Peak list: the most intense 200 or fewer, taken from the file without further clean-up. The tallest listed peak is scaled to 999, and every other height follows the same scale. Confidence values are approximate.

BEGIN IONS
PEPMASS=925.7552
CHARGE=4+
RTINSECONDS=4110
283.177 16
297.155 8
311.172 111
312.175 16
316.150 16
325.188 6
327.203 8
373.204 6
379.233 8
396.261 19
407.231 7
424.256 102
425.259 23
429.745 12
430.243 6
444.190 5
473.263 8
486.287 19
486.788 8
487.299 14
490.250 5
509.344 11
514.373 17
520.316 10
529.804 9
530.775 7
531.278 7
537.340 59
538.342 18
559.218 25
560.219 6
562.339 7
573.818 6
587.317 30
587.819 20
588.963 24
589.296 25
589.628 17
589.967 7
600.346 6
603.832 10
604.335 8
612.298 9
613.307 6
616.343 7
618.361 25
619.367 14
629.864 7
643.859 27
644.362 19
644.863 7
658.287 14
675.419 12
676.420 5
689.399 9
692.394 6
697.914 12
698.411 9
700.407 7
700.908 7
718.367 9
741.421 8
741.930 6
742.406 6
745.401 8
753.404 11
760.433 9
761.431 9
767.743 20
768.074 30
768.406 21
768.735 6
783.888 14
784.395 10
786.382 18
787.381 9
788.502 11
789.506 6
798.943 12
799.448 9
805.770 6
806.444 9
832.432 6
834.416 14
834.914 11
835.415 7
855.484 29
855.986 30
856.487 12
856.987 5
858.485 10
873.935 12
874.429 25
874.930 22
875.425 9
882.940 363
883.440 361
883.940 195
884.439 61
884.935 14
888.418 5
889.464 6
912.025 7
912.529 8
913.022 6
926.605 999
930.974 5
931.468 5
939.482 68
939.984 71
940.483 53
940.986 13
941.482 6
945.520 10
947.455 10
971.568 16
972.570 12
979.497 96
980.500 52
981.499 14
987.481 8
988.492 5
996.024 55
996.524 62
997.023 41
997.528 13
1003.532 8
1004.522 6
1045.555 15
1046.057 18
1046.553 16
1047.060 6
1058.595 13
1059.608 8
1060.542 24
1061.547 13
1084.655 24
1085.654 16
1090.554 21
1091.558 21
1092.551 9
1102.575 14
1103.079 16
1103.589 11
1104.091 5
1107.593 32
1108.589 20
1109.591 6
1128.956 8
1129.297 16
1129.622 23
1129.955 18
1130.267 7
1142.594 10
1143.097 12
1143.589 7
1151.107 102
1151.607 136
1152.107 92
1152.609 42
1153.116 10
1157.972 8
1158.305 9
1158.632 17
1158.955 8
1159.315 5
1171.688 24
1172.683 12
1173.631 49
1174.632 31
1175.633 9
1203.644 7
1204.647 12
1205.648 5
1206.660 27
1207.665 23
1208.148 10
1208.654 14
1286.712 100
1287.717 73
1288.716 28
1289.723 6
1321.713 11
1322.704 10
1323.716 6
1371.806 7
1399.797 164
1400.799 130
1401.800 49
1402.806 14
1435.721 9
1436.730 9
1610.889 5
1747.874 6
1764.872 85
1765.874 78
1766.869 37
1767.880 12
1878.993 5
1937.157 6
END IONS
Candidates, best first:
1. DISPQAPTHILIIPNVLIPTMNDVKPEHEAALGR	99%
Mass error: +2.7 ppm | Cleavages seen: 22 of 33 | From protein: Purine nucleoside phosphoramidase (hinT, A0A6L9JI19) | Organism: Photorhabdus laumondii
Assignments:
y16++	882.940
y16++ 13C	883.440
y16++ 13C2	883.940
b13	1399.797
y21++ 13C	1151.607
b13 13C	1400.799
internal PNV	311.172
internal IPNV	424.256
y21++	1151.107
b12	1286.712
y9	979.497
y21++ 13C2	1152.107
y16	1764.872
y16 13C	1765.874
b12 13C	1287.717
y17++ 13C	939.984
y17++	939.482
y18++ 13C	996.524
y16++ 13C3	884.439
internal PNVLI	537.340
y18++	996.024
y17++ 13C2	940.483
y9 13C	980.500
b11	1173.631
b13 13C2	1401.800
y21++ 13C3	1152.609
y18++ 13C2	997.023
y16 13C2	1766.869
y10	1107.593
b11 13C	1174.632
b16++ 13C	855.986
y21+++ 13C	768.074
b11++	587.317
b16++	855.484
b12 13C2	1288.716
b12++	643.859
y11	1206.660
y16+++ 13C	589.296
y16-NH3++	874.429
internal PTMND	559.218
y16+++	588.963
b10	1060.542
internal IPNV 13C	425.259
y31+++ 13C2	1129.622
y11 13C	1207.665
y16-NH3++ 13C	874.930
y21+++ 13C2	768.406
y21+++	767.743
b11++ 13C	587.819
y10 13C	1108.589
b12++ 13C	644.362
y19++ 13C	1046.057
internal PNVLI 13C	538.342
y31+++ 13C3	1129.955
y16+++ 13C2	589.628
y32+++ 13C2	1158.632
y31+++ 13C	1129.297
y20++ 13C	1103.079
b3	316.150
internal PNV 13C	312.175
y19++ 13C2	1046.553
y19++	1045.555
y5	487.299
y9 13C2	981.499
y11 13C2	1208.654
b13 13C3	1402.806
internal PTMNDV	658.287
y14++	783.888
y20++	1102.575
y15++	834.416
y18++ 13C3	997.528
b10 13C	1061.547
y17++ 13C3	940.986
internal PTHILI	675.419
y16-H2O++	873.935
y16 13C3	1767.880
b16++ 13C2	856.487
y21-NH3++ 13C	1143.097
y7	753.404
y15++ 13C	834.914
y20++ 13C2	1103.589
y14++ 13C	784.395
y11++	603.832
y21-NH3++	1142.594
b9	947.455
y13++	718.367
y13 13C	1436.730
y13	1435.721
y32+++ 13C	1158.305
y16-NH3++ 13C2	875.425
b6	612.298
b11 13C2	1175.633
internal PQA	297.155
internal NVL	327.203
y31+++	1128.956
y32+++ 13C3	1158.955
b17++ 13C	912.529
y11++ 13C	604.335
y32+++	1157.972
y15++ 13C2	835.415
b13++ 13C	700.908
b12++ 13C2	644.863
b10++ 13C	531.278
b17++	912.025
b13++	700.407
y21-NH3++ 13C2	1143.589
y6	616.343
b10++	530.775
y16+++ 13C3	589.967
a13	1371.806
internal PTHIL	562.339
y21+++ 13C3	768.735
internal PTMND 13C	560.219
b17++ 13C2	913.022
b6 13C	613.307
internal IPN	325.188
b12 13C3	1289.723
y19++ 13C3	1047.060
y10 13C2	1109.591
y9++	490.250
y20++ 13C3	1104.091
y17-NH3++ 13C	931.468
y17-NH3++	930.974
b16++ 13C3	856.987
internal PTMN	444.190
internal PTHILI 13C	676.420
b15	1610.889

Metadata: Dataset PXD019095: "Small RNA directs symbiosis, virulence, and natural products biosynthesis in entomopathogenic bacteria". This sample is of Photorhabdus laumondii origin. The peptides come from proteins digested with trypsin. The data come from Q Exactive.